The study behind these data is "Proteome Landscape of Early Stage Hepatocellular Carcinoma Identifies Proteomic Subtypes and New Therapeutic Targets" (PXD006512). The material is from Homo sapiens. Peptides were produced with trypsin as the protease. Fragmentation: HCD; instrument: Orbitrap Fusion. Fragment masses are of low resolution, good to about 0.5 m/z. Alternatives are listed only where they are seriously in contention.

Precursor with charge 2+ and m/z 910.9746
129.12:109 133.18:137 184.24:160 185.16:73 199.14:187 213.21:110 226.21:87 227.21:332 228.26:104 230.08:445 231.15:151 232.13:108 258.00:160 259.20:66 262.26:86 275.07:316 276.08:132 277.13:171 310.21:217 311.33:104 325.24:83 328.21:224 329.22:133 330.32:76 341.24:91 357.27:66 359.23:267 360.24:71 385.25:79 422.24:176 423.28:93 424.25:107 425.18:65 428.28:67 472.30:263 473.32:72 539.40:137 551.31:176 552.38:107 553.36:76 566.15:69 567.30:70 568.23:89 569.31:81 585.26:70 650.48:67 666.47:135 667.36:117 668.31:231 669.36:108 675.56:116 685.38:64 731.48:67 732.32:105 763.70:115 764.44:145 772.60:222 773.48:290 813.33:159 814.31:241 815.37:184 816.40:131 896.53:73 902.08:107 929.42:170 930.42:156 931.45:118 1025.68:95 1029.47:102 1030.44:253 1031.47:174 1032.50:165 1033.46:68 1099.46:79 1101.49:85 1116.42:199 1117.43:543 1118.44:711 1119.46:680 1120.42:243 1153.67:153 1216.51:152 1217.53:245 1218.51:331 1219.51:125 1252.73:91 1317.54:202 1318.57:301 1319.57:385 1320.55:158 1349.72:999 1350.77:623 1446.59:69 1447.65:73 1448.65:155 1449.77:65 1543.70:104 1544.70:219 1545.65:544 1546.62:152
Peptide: DKDIPVQEEVEPAPVR (99%)
Modifications: none | Elemental formula: C79H129N21O28 | Precursor error: +1.7 ppm | Intensity explained: 23% | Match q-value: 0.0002 | Source protein: Bile salt export pump (ABCB11, O95342) | Measured neutral mass: 1819.935 Da | Order taken from the database: D1-D3, V6-Q7, E9-E11, P12-R16
Ions assigned:
y5: 539.40
y8: 896.53
y9: 1025.68
y11: 1252.73
y12: 1349.72
y12²⁺: 675.56
b3: 359.23
b4: 472.30
y4-H2O: 424.25
b2-H2O: 226.21
b2-NH3: 227.21
b3-H2O: 341.24
b5-H2O: 551.31
y6 or b6: 668.31
y10 or b10: 1153.67
precursor-H2O²⁺: 902.08
b3+i: 360.24
b4+i: 473.32
y12+i: 1350.77